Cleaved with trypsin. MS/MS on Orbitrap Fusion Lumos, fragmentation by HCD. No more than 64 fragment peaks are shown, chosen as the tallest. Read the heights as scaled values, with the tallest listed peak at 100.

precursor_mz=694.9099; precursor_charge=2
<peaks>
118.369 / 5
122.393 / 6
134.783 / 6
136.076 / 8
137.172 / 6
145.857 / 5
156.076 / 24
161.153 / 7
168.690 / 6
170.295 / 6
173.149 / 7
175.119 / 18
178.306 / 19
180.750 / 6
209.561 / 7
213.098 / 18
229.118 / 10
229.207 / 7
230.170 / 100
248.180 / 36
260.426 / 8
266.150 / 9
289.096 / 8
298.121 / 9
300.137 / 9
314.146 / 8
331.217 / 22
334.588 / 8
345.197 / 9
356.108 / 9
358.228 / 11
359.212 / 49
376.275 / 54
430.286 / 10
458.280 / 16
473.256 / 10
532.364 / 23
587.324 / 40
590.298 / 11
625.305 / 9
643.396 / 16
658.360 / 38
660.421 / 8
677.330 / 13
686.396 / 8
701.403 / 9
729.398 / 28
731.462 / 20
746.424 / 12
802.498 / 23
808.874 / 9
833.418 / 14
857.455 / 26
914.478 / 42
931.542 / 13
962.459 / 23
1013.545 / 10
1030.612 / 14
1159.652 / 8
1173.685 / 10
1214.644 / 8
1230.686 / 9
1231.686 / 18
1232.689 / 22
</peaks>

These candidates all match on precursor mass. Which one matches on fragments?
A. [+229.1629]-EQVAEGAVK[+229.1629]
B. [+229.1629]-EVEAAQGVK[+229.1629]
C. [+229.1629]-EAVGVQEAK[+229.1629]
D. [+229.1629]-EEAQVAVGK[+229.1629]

B; [+229.1629]-EVEAAQGVK[+229.1629].

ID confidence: 99%
Ions assigned: y1 = 376.275; y3 = 532.364; y4 = 660.421; y5 = 731.462; y6 = 802.498; y7 = 931.542; y8 = 1030.612; b1 = 359.212; b2 = 458.280; b3 = 587.324; b4 = 658.360; b5 = 729.398; b6 = 857.455; b7 = 914.478; b8 = 1013.545; y4-NH3 = 643.396; a1 = 331.217; a2 = 430.286; a5 = 701.403; parent-NH3^2+ = 686.396; int. VE = 229.118; whole tag = 230.170